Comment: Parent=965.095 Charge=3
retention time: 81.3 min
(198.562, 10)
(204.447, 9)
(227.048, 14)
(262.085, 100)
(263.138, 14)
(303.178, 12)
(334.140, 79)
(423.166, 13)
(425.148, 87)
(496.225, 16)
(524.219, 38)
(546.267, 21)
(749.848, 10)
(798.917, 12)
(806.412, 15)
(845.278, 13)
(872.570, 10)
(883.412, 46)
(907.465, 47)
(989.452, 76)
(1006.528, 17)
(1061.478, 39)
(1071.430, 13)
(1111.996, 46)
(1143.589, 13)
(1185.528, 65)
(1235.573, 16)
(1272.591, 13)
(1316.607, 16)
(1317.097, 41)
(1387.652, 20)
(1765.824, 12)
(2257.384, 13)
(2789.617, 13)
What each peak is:
mz,ion
303.178,y3+ +GAR
546.267,y5+ +NE
806.412,y7+ +FI
907.465,y8+ +T
1006.528,y9+ +V
1143.589,y10+ +H
1387.652,y12+ +DE
1765.824,y15+ +SYQ
883.412,y15++
989.452,y17++ +PD
1061.478,y19++ +GS
1111.996,y20++ +T
1185.528,y21++ +F
1316.607,y23++ +YV
262.085,b2+ +TC(cam)
425.148,b3+ +Y
524.219,b4+ +V
749.848,y13-NH3++
496.225,a4+
263.138,internal-YV
1317.097,y23++ isotope
Top hit: TC(cam)YVFTGSPDSYQDEHVTFINEGAR
Estimated confidence: very strong
Molecular formula: C126H181N33O44S; Explained intensity: 77%; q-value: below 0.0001; Source protein: Uncharacterized protein YwjB (ywjB, P45862); Protein's organism: Bacillus subtilis; Measured neutral mass: 2892.263 Da; Order not fixed by the main ion series: T1-C2, G7-S8, P9-D10, S11-Q13, D14-E15, F19-I20, N21-E22, G23-R25

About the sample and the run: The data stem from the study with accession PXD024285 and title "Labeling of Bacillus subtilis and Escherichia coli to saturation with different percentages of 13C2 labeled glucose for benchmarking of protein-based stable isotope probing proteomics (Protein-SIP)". Organisms in this study: Escherichia coli and Bacillus subtilis subsp. subtilis 6051-HGW. Protease: trypsin. Setup: Q Exactive Plus, HCD.